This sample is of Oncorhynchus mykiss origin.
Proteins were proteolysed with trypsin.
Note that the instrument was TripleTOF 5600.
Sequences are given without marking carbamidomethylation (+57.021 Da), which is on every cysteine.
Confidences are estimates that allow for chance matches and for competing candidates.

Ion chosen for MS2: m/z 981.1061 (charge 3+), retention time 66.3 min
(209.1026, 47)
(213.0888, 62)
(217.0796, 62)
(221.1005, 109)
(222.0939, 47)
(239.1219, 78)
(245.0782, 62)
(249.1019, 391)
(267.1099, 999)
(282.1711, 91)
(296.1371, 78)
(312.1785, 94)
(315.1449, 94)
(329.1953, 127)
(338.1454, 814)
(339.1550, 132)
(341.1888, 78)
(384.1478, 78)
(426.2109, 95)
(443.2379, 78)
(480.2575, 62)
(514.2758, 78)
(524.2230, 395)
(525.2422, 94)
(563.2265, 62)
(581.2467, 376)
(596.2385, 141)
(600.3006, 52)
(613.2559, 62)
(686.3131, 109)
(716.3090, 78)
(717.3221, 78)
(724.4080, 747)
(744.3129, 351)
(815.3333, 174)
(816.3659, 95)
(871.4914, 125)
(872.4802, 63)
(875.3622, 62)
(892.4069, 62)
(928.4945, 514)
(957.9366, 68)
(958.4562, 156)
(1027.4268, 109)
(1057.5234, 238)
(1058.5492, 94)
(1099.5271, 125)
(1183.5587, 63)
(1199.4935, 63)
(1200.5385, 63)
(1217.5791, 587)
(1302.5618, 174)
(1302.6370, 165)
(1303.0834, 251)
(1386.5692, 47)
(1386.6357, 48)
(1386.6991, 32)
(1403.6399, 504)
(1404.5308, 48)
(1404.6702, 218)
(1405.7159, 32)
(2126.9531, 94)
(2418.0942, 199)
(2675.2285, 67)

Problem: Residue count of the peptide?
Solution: Residue count: 26.

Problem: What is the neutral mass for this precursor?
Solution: Evaluating 3 × (m/z − 1.00728) gives 2940.296 Da.

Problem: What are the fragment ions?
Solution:
mz,ion
329.1953,y3
443.2379,y4
514.2758,y5
724.4080,y7
871.4914,y8
928.4945,y9
1057.5234,y10
1217.5791,y11
1403.6399,y12
957.9366,y17^2
2126.9531,y19
1099.5271,y20^2
2418.0942,y22
2675.2285,y24
267.1099,b2
338.1454,b3
524.2230,b4
581.2467,b5
744.3129,b6
815.3333,b7
1027.4268,b9
426.2109,y4-NH3
1200.5385,y11-NH3
1386.6357,y12-NH3
892.4069,y16-NH3^2
249.1019,b2-H2O
563.2265,b5-H2O
209.1026,int(HA)
213.0888,int(PD)
315.1449,int(AWG)

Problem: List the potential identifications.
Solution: (+42.01)-SHAWGYAPDNGPDKWCEGFPIANGPR
Estimated confidence: high, 99%

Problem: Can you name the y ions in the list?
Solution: y3, y4, y5, y7, y8, y9, y10, y11, y12, y17, y19, y20, y22 and y24.